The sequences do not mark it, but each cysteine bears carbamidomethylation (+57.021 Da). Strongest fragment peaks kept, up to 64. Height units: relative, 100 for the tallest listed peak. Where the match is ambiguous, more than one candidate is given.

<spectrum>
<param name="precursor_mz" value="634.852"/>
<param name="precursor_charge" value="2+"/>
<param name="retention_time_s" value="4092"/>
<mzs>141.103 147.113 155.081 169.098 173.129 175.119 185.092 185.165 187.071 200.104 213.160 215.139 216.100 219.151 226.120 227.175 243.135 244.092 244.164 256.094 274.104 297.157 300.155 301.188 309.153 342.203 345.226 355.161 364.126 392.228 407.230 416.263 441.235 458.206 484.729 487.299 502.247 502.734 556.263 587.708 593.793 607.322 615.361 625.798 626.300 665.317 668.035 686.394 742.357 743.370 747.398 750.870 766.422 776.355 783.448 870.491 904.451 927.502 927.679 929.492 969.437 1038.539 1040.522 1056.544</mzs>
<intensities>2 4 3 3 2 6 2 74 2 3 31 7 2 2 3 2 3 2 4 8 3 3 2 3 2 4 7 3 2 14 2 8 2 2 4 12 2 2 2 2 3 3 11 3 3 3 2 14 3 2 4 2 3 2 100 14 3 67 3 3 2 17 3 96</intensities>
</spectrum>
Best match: VIEGSPAQAAGLR [confident]
PTMs: none
Chemical formula: C54H93N17O18
Share of listed intensity explained: 82%
Backbone bonds with an ion: 9 of 12
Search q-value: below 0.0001
Fragment matches: 141.103 is internal-PA-CO, 169.098 is internal-PA, 175.119 is y1, 185.092 is internal-SP, 185.165 is a2, 187.071 is internal-EG, 200.104 is internal-AQ, 213.160 is b2, 215.139 is internal-IE-CO, 243.135 is internal-IE, 256.094 is internal-EGS-H2O, 274.104 is internal-EGS, 297.157 is internal-PAQ, 300.155 is internal-IEG, 342.203 is b3, 345.226 is y3, 392.228 is y8(2+), 416.263 is y4, 487.299 is y5, 615.361 is y6, 686.394 is y7, 766.422 is y8-NH3, 783.448 is y8, 927.502 is y10, 1038.539 is y11-H2O, 1056.544 is y11

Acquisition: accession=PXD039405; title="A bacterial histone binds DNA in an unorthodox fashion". Recorded for this sample: organism: Bdellovibrio bacteriovorus; material: cells; extract: whole cell extract; method: Q Exactive, HCD, 120 min gradient. Protease for the digest: trypsin. Fragmentation = HCD.